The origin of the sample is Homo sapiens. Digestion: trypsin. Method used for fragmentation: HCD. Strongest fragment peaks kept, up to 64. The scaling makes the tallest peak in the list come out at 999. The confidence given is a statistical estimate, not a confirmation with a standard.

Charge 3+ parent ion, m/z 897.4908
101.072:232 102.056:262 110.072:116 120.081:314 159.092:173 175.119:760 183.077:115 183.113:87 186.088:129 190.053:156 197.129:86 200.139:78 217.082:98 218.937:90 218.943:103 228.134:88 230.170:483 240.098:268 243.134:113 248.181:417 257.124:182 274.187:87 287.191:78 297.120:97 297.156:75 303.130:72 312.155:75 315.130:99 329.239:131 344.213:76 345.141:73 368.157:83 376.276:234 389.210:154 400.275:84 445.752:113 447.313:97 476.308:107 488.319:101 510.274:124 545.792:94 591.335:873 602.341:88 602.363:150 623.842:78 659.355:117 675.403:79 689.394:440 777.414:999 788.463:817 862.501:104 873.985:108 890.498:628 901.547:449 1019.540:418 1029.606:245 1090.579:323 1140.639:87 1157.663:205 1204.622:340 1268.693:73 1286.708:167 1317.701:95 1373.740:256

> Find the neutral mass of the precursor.
It comes to 2689.451 Da, via (m/z − 1.00728) × 3.

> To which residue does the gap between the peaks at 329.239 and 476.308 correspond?
Between the peaks lies a gap of 147.069, matching phenylalanine (F), for which the residue mass is 147.068.

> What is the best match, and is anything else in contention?
#1 [+229.1629]-VFDWIEANLSEQQIVSNTLVR - 0.99

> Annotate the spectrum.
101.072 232 immonium Q
102.056 262 immonium E
110.072 116 ?
120.081 314 immonium F
159.092 173 immonium W
175.119 760 y1
183.077 115 ?
183.113 87 ?
186.088 129 internal AN
190.053 156 ?
197.129 86 ?
200.139 78 internal NL-CO
217.082 98 internal SE
218.937 90 ?
218.943 103 ?
228.134 88 internal NL
230.170 483 cleaved tag
240.098 268 ?
243.134 113 internal IE
248.181 417 ?
257.124 182 internal QQ
274.187 87 y2
287.191 78 ?
297.120 97 internal EAN-H2O
297.156 75 ?
303.130 72 internal SNT
312.155 75 ?
315.130 99 internal EAN
329.239 131 b1
344.213 76 ?
345.141 73 internal SEQ
368.157 83 ?
376.276 234 ?
389.210 154 ?
400.275 84 ?
445.752 113 ?
447.313 97 ?
476.308 107 b2
488.319 101 y4
510.274 124 ?
545.792 94 ?
591.335 873 b3
602.341 88 ?
602.363 150 y5
623.842 78 ?
659.355 117 ?
675.403 79 ?
689.394 440 y6
777.414 999 b4
788.463 817 y7
862.501 104 a5
873.985 108 ?
890.498 628 b5
901.547 449 y8
1019.540 418 b6
1029.606 245 y9
1090.579 323 b7
1140.639 87 y10-NH3
1157.663 205 y10
1204.622 340 b8
1268.693 73 y11-H2O
1286.708 167 y11
1317.701 95 b9
1373.740 256 y12

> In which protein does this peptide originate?
Eukaryotic translation initiation factor 4 gamma 1 (EIF4G1, Q04637), residues 1460 to 1480.

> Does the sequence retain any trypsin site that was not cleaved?
Zero.

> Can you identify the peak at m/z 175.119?
mz=175.119; ion=y1; description=the last residue (R), charge 1+